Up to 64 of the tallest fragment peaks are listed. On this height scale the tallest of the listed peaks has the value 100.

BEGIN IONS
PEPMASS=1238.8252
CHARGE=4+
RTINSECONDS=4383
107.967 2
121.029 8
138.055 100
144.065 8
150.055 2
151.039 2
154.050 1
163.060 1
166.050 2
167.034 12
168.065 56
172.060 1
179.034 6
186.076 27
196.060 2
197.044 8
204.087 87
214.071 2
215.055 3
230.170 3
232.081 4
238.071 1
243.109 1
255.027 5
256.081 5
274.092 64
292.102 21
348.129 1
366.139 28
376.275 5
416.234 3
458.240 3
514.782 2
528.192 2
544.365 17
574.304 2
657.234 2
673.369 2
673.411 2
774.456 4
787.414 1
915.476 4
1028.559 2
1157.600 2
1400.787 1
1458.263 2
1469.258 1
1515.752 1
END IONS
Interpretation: not identified
Measured neutral mass: 4951.272 Da

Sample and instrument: The sample under study is from Homo sapiens. Cross-sectional case-control study comparing the corneal stroma proteome of eyes with low versus high myopia, using lenticules removed during small incision lenticule extraction surgery. Nine eyes per group were pooled into three mixtures per group, labelled with TMT and analysed together in one multiplex split into fractions; key proteins were validated by PRM. The sample: run type: fraction series; material: corneal stroma tissue (surgical lenticule); clinical group: myopia; tmt channels: low myopia (3 pools) and high myopia (3 pools); fraction: fraction 2. Proteins were subjected to digestion with trypsin. Instrument and fragmentation method: Q Exactive, HCD.